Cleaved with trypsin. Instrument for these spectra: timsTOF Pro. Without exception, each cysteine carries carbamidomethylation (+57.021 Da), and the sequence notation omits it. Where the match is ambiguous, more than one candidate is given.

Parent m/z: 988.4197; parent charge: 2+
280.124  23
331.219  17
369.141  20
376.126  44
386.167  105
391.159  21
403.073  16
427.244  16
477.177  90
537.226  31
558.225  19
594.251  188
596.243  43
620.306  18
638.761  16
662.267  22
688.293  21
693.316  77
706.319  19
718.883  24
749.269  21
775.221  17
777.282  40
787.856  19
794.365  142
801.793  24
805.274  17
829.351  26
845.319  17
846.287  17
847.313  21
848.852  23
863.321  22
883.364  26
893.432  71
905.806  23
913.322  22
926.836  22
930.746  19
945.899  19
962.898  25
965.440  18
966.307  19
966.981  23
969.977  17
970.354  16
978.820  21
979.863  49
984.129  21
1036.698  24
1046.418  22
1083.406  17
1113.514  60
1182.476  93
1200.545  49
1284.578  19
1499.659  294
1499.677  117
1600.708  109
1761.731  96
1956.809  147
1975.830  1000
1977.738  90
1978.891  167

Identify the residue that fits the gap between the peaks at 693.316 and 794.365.
Here the gap is 101.049, a match for threonine (T) with its residue mass of 101.048.

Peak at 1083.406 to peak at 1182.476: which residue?
The two peaks differ by 99.070; this matches valine (V), residue mass 99.068.

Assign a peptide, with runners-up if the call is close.
SQCTPDSSGYVTVGCMAR (near certain)

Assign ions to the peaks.
y4: 537.226
y5: 594.251
y6: 693.316
y7: 794.365
y8: 893.432
y10: 1113.514
y11: 1200.545
y14: 1499.659
y15: 1600.708
b3: 376.126
b4: 477.177
b8: 863.321
b10: 1083.406
b11: 1182.476
b8-18: 845.319
b8-17: 846.287
parent: 1975.830